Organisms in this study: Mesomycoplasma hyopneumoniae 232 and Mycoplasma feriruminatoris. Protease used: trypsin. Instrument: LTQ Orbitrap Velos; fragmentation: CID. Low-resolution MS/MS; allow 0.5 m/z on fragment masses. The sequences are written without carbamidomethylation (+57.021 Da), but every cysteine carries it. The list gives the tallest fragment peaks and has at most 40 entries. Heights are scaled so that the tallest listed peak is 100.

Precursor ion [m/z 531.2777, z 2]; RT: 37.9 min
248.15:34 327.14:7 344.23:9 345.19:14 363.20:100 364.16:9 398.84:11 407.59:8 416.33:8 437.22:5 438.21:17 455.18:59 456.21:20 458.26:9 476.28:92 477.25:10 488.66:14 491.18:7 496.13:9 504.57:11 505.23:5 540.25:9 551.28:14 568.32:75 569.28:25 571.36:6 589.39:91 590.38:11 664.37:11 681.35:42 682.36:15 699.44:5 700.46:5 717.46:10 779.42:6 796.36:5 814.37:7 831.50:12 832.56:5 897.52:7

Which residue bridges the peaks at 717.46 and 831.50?
For a gap of 114.04, the match is asparagine (N), with residue mass 114.04.

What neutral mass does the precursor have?
1060.541 Da, the result of (m/z minus 1.00728) times 2.

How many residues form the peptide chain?
Length: 9 residues.

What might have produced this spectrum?
ETNQLLDTK
Confidence: secure, 99%
Alternative assignments: none

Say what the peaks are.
{"y2": 248.15, "b3-H2O": 327.14, "b3": 345.19, "y3": 363.20, "y3 13C": 364.16, "y7++": 416.33, "b4-H2O": 455.18, "y4": 476.28, "y4 13C": 477.25, "b5-H2O": 568.32, "y5-H2O": 571.36, "y5": 589.39, "y5 13C": 590.38, "b6-H2O": 681.35, "y6-NH3": 700.46, "y6": 717.46, "b7-H2O": 796.36, "b7": 814.37, "y7": 831.50, "y7 13C": 832.56, "b8-H2O": 897.52}